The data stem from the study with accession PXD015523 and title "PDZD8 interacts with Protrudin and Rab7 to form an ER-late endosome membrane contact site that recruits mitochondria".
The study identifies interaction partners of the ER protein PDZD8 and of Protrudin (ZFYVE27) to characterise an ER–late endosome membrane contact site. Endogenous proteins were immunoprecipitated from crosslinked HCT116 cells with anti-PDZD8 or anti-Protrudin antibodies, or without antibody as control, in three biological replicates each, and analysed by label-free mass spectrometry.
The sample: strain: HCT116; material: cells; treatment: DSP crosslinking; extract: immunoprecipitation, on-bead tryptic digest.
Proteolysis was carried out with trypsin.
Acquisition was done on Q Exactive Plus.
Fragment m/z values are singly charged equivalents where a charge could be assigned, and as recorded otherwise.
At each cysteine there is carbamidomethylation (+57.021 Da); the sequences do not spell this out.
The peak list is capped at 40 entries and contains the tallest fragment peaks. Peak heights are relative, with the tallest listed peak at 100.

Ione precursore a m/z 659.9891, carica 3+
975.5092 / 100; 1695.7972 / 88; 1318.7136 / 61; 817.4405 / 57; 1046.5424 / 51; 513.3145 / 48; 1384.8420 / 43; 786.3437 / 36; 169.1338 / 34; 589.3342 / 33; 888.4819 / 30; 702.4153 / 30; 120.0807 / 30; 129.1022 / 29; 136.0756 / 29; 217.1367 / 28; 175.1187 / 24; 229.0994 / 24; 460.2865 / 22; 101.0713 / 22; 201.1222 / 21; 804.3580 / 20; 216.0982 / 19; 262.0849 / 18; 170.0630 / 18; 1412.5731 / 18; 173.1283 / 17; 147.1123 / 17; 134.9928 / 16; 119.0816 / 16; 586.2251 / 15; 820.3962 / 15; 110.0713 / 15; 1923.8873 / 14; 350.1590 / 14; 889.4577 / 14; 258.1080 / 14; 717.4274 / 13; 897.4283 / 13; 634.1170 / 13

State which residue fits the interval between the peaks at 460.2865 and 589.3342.
gap=129.0477; residue=glutamate (E); residue mass=129.0426

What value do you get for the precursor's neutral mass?
Subtract 1.00728 from the m/z and multiply the result by 3: 1976.945 Da.

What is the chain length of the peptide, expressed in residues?
Peptide length = 19 residues.

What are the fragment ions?
175.1187 y_1, 460.2865 y_4, 589.3342 y_5, 702.4153 y_6, 817.4405 y_7, 888.4819 y_8, 975.5092 y_9, 1046.5424 y_10, 262.0849 b_2, 804.3580 b_8, 586.2251 b_6-H2O, 786.3437 b_8-H2O, 101.0713 imm Q

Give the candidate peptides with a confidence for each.
TCSPASLSQASADLEATLR
Est. probability: 0.99